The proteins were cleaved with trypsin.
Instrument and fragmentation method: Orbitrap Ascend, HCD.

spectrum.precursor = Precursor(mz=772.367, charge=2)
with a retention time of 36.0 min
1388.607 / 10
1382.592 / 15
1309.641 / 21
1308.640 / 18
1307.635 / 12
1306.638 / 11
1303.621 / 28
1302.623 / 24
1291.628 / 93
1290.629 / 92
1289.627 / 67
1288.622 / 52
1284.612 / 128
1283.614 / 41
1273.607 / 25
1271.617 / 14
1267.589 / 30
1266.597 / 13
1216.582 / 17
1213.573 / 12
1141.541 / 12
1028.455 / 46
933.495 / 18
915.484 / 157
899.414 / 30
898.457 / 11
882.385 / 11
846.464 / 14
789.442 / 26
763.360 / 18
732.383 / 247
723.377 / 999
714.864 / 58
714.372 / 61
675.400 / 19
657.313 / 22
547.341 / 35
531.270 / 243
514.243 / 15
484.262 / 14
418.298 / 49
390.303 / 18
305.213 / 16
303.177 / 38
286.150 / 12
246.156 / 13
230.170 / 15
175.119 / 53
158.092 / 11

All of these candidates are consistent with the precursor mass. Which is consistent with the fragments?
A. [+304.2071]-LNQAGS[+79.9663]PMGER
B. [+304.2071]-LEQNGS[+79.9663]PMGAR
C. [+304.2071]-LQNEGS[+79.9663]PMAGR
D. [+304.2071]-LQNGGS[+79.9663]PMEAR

(B)

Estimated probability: 0.99
Annotation:
m/z 158.092: y1-NH3
m/z 175.119: y1
m/z 246.156: y2
m/z 286.150: y3-NH3
m/z 303.177: y3
m/z 305.213: intact tag
m/z 390.303: a1
m/z 418.298: b1
m/z 514.243: y5-NH3
m/z 531.270: y5
m/z 547.341: b2
m/z 657.313: y7-H3PO4
m/z 675.400: b3
m/z 723.377: precursor-H3PO4^2
m/z 763.360: precursor-H2O^2
m/z 789.442: b4
m/z 846.464: b5
m/z 899.414: y9-H3PO4
m/z 915.484: b6-H3PO4
m/z 1028.455: y10-H3PO4